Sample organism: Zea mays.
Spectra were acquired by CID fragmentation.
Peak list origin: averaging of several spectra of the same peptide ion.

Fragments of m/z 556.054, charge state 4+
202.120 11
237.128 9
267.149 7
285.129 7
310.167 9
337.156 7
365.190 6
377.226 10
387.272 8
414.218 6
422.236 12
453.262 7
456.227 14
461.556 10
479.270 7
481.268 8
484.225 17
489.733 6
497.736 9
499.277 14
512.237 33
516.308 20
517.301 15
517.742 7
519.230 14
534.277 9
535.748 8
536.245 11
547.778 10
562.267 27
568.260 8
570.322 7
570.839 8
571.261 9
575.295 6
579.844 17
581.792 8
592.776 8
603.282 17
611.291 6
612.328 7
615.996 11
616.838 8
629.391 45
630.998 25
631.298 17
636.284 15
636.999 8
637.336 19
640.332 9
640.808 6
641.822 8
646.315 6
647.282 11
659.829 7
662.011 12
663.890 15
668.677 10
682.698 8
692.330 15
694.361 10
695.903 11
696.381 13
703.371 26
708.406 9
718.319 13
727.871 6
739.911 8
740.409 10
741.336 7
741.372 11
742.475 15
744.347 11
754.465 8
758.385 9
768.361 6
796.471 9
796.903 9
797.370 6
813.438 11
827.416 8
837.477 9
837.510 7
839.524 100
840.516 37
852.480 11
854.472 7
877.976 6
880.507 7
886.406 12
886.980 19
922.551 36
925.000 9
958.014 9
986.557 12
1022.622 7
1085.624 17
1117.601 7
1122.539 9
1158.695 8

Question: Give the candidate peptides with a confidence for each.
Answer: IAGAHFFSPAHVM[Oxidation]PLLEIVR, confident

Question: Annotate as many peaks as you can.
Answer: 839.524: y(7), 629.391: y(5), 840.516: y(7) isotope, 922.551: y(8)-CH4SO, 703.371: y(19)+++, 516.308: y(4), 1085.624: y(9), 663.890: y(12)-CH4SO++, 742.475: y(6), 519.230: int(HFFS), 499.277: y(4)-NH3, 986.557: y(8), 695.903: y(12)++, 461.556: b(13)+++, 796.903: b(15)++, 387.272: y(3), 1158.695: y(10)-CH4SO, 636.999: y(16)+++, 337.156: int(AGAH), 453.262: int(PLLE)

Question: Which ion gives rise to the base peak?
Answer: m/z: 839.524 | Ion: y(7) | Description: the last 7 residues (PLLEIVR), charge 1+

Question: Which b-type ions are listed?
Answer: b13 and b15.